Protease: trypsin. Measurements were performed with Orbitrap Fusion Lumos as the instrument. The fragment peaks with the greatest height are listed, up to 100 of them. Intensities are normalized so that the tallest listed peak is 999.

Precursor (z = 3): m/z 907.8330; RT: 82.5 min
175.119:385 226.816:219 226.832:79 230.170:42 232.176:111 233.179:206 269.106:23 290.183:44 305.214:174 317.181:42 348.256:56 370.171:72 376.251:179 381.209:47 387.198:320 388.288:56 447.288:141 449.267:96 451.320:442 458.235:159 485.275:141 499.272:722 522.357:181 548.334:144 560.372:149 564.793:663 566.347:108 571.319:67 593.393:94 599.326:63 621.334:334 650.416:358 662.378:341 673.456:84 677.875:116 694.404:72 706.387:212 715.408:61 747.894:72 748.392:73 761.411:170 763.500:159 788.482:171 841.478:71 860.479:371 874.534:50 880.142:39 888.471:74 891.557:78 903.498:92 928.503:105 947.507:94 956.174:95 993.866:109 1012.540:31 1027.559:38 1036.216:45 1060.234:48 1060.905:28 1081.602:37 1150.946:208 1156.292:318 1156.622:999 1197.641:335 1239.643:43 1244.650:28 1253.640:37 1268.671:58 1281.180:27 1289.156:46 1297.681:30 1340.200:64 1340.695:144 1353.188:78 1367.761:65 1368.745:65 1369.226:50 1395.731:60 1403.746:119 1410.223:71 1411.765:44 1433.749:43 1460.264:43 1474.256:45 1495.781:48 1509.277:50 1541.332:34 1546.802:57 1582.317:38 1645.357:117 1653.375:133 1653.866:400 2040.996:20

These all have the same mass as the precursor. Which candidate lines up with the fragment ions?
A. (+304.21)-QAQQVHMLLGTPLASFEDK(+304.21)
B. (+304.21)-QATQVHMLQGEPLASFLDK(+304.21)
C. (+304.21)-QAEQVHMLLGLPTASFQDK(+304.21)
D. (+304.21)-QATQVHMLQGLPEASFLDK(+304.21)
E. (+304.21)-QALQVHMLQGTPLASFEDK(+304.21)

Answer: C
Matched b and y ions by option: 3 for A, 4 for B, 15 for C, 4 for D and 3 for E.

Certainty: 95%
What each peak is:
* 305.214 = intact tag
* 451.320 = y(1)
* 499.272 = b(6)²⁺
* 548.334 = y(2)-H2O
* 564.793 = b(7)²⁺
* 566.347 = y(2)
* 599.326 = y(8)²⁺
* 621.334 = b(8)²⁺
* 677.875 = b(9)²⁺
* 694.404 = y(3)
* 706.387 = b(10)²⁺
* 761.411 = b(4)
* 841.478 = y(4)
* 860.479 = b(5)
* 928.503 = y(5)
* 1197.641 = y(8)
* 1411.765 = b(10)